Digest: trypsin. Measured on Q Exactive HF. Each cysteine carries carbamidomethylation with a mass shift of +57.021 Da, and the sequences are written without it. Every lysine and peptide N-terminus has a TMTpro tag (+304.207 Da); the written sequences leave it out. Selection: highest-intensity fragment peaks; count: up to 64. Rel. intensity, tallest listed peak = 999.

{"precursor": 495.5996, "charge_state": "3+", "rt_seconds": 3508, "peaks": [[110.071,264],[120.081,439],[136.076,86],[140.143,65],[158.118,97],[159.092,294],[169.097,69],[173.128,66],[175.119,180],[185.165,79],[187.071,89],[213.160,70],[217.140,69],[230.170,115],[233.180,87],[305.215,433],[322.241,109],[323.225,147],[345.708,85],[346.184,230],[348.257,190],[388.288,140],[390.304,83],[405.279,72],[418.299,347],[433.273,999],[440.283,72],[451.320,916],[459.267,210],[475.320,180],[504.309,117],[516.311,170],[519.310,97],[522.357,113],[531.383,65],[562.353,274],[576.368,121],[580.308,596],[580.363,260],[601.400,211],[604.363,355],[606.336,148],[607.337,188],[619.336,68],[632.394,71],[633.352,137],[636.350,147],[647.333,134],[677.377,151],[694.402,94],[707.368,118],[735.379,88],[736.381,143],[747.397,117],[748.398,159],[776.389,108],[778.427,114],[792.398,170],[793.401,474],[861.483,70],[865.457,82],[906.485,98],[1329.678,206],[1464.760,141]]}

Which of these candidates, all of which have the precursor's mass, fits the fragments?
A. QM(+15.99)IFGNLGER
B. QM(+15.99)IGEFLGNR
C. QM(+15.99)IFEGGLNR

(B)
Ion matches (b and y): 4 for A, 8 for B and 5 for C.

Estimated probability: 99%
Fragment matches:
433.273	b1
580.308	b2
120.081	imm F
305.215	whole tag
346.184	y3
459.267	y4
175.119	y1
516.311	b2-CH4SO
792.398	y7
606.336	y5
735.379	y6
405.279	a1